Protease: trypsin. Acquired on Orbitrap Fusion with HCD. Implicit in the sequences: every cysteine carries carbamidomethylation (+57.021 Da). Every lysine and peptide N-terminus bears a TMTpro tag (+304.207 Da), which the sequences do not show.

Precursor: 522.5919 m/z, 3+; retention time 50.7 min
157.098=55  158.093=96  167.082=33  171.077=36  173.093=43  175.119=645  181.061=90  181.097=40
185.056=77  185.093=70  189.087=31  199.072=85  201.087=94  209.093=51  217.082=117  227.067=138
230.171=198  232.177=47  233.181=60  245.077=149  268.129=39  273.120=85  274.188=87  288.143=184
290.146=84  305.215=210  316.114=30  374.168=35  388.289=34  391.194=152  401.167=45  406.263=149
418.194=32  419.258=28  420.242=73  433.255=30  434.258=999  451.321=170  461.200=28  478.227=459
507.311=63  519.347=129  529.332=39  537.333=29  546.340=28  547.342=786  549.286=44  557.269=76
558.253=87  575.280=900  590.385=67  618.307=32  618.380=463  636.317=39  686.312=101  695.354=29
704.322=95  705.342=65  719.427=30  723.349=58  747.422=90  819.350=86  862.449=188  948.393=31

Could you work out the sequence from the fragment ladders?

Charge 3+ and m/z 522.5919 put the neutral mass of the precursor at 1564.754 Da.

y series, C-terminal end first, starting from the mass of water plus a proton (19.018):
y1 175.119: +156.101 = R
y2 290.146: +115.027 = D
y3 391.194: +101.048 = T
y4 478.227: +87.033 = S
y5 575.280: +97.053 = P
y6 704.322: +129.042 = E
y7 819.350: +115.028 = D
y8 948.393: +129.043 = E
MH+ exceeds the last y ion by 617.37, corresponding to a gap, left open

Starting from a proton (1.007), the b series reads from the N-terminus:
b1 434.258: +433.251 = E with the terminal +304.21
b2 547.342: +113.084 = L/I
b3 618.380: +71.038 = A
b4 747.422: +129.042 = E
b5 862.449: +115.027 = D

Record: peptide ELAEDEPSTDR, matched; mass 1564.754 Da, calculated. The mass differences alone cannot distinguish L from I.

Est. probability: 0.99
Ions assigned: {"internal PS-CO": 157.098, "y1-NH3+": 158.093, "internal PS-H2O": 167.082, "internal ST-H2O": 171.077, "internal AE-CO": 173.093, "y1+": 175.119, "internal PS": 185.093, "internal ST": 189.087, "internal TD-H2O": 199.072, "internal AE": 201.087, "internal TD": 217.082, "internal ED-H2O": 227.067, "internal ED": 245.077, "y2-NH3+": 273.120, "y5++": 288.143, "y2+": 290.146, "tag ion": 305.215, "internal AED": 316.114, "y3-NH3+": 374.168, "y3+": 391.194, "internal PSTD": 401.167, "a1+": 406.263, "b1+": 434.258, "y4-NH3+": 461.200, "y4+": 478.227, "a2+": 519.347, "b2-H2O+": 529.332, "b2+": 547.342, "y5-H2O+": 557.269, "y5-NH3+": 558.253, "y5+": 575.280, "a3+": 590.385, "b3+": 618.380, "y6-H2O+": 686.312, "y6+": 704.322, "a4+": 719.427, "b4+": 747.422, "y7+": 819.350, "b5+": 862.449, "y8+": 948.393}